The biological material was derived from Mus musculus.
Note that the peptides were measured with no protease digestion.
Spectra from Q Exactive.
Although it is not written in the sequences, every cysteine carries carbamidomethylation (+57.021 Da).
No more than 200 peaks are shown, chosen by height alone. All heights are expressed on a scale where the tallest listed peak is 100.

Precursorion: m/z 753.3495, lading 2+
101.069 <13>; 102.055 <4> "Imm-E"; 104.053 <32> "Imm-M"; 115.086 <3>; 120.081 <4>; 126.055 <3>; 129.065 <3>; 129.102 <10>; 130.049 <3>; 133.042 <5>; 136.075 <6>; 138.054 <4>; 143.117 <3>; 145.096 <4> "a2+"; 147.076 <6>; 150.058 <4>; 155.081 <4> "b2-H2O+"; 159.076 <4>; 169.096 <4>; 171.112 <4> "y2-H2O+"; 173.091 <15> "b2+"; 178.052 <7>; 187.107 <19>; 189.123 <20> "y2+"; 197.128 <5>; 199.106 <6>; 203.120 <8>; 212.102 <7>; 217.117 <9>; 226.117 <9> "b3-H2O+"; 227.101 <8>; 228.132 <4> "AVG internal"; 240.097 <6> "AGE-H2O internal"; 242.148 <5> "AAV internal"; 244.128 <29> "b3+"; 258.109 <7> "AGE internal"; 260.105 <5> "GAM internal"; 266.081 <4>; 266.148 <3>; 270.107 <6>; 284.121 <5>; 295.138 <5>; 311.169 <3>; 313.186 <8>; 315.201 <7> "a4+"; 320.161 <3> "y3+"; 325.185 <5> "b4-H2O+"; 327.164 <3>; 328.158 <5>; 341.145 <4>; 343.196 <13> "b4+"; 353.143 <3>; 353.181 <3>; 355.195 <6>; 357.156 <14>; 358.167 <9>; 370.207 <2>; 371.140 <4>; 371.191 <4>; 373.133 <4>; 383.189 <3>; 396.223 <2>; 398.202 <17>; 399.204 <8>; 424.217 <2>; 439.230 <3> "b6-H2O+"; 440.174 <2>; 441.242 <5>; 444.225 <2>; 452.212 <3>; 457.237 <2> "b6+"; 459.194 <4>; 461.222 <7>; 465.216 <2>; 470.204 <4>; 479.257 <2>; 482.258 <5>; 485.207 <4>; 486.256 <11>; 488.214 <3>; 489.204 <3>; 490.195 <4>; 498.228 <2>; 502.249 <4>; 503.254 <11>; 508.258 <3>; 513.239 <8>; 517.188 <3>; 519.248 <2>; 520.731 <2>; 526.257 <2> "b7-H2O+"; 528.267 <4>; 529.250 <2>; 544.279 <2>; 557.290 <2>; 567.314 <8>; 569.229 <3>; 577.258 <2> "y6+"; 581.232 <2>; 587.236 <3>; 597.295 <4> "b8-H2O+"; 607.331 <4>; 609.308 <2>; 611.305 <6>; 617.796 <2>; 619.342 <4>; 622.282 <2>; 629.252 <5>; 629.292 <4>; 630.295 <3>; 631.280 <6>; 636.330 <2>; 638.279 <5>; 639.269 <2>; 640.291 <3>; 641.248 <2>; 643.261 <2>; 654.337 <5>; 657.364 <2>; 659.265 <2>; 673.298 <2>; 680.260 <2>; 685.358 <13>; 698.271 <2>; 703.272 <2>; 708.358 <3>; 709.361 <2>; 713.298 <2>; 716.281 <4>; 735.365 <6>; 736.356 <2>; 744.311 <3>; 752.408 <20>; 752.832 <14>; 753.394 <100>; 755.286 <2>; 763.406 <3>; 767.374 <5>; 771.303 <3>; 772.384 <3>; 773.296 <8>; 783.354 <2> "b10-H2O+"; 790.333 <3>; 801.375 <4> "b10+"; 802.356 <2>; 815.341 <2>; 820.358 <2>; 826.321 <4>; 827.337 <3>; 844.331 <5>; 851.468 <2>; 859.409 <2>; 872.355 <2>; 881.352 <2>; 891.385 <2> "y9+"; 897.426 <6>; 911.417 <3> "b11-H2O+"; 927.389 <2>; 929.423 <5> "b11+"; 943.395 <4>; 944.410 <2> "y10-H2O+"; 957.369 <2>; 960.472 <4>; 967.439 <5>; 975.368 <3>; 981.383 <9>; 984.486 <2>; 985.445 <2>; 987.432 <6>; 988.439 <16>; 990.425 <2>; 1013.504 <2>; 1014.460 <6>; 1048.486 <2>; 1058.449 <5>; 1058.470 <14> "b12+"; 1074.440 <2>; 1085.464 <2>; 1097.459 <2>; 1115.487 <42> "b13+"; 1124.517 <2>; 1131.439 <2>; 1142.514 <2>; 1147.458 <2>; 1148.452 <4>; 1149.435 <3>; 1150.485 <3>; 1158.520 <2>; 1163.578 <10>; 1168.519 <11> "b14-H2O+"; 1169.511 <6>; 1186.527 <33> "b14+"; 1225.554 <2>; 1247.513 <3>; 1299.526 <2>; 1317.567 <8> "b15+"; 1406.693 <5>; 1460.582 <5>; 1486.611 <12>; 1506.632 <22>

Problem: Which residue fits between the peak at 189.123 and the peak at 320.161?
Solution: Observed 131.038, residue mass 131.040, matched to methionine (M).

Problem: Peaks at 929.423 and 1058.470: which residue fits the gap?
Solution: The peaks are 129.047 apart, matching glutamate (E) with residue mass 129.043.

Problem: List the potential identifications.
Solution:
* TAAVGGSAGEQEGAMVA: 99%

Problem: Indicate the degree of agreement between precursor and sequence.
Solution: The m/z should be 753.3487 in theory, so the error is +1.1 ppm.

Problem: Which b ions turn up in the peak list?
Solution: b2, b3, b4, b6, b10, b11, b12, b13, b14 and b15.